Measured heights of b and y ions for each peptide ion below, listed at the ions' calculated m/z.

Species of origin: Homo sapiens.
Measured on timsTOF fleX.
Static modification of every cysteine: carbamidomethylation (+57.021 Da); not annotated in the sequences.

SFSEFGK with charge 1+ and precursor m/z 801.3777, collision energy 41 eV
204.134 65 y2
235.108 36 b2
322.140 41 b3
351.203 100 y3
451.182 41 b4
480.245 36 y4
567.277 70 y5
598.251 31 b5
714.346 23 y6

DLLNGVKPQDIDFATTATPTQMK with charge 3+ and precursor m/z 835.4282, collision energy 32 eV
278.153 53 y2
342.202 63 b3
456.245 58 b4
507.260 73 y4
513.267 49 b5
525.268 66 y10(2+)
540.788 45 b10(2+)
604.312 68 y5
612.335 60 b6
654.843 80 b12(2+)
705.360 59 y6
728.378 81 b13(2+)
740.430 44 b7
763.896 100 b14(2+)
776.397 56 y7
814.420 52 b15(2+)
834.401 9 y15(2+)
837.483 54 b8
877.445 25 y8
950.986 66 b18(2+)
965.541 27 b9
978.492 75 y9
1025.020 44 y19(2+)
1049.530 8 y10
1080.568 35 b10
1082.041 44 y20(2+)
1193.652 22 b11
1308.679 46 b12
1311.625 8 y12
1424.709 22 y13

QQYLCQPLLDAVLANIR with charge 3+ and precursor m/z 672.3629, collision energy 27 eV
586.367 89 y5
685.436 100 y6
821.361 72 b6
871.500 72 y8

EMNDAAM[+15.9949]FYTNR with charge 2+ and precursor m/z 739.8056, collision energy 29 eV
289.162 26 y2
375.133 53 b3
390.210 100 y3
553.273 63 y4
561.197 90 b5
632.234 95 b6
700.341 83 y5
779.270 52 b7
847.377 63 y6
918.414 76 y7
926.338 49 b8
989.451 57 y8
1089.402 45 b9
1104.478 44 y9
1190.449 58 b10
1218.521 26 y10